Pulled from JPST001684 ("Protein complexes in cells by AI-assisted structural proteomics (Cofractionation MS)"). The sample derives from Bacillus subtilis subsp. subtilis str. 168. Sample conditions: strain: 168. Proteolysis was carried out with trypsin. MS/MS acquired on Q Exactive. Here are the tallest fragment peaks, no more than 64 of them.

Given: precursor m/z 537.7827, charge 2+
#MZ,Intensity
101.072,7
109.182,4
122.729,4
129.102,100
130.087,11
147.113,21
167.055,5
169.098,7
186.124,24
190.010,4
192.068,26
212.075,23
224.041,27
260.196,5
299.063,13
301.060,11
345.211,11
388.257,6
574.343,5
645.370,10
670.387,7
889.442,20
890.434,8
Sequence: GKDEAWGAIK, almost certain
Elemental formula: C48H75N13O15
Calculated mass: 1073.5506 Da
Cleavages seen: 6 of 9
Measured neutral mass: 1073.551 Da
Order not fixed by the main ion series: G1-K2, D3-E4, G7-A8
Assignments: y1-18 = 129.102, b2 = 186.124, y1 = 147.113, y8 = 889.442, y1-17 = 130.087, y6 = 645.370, b2-17 = 169.098, y4 = 388.257, y5 = 574.343, y2 = 260.196